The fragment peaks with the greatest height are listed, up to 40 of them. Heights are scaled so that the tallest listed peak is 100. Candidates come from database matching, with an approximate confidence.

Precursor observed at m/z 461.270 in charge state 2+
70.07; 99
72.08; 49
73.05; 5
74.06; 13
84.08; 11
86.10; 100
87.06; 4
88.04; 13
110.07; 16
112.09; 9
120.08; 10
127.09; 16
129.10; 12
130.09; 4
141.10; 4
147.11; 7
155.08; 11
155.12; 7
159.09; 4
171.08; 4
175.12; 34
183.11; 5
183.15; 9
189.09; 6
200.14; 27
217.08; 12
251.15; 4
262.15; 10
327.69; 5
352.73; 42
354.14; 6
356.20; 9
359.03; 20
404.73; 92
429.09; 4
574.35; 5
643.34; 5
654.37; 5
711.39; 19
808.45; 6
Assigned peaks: 175.12: y(1); 654.37: y(5); 327.69: y(5)^2+; 711.39: y(6); 356.20: y(6)^2+; 808.45: y(7); 404.73: y(7)^2+; 183.15: a(2); 127.09: internal PG-CO; 155.08: internal PG; 70.07: imm P; 84.08: imm K-NH3; 86.10: imm L/I; 112.09: imm R-NH3; 120.08: imm F
Suggested sequence: IPGGFFKR
Estimated probability: 0.98
Other possibilities: none
Mods: none; Matched intensity: 60%; Species: Aliivibrio salmonicida

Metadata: Sample organism: Aliivibrio salmonicida LFI1238. Recorded for this sample: strain: LFI1238; medium: minimal medium with 1% beta-chitin as sole carbon source; time: mid-exponential phase. Enzyme: trypsin. The instrument was Q Exactive, and the fragmentation method was HCD.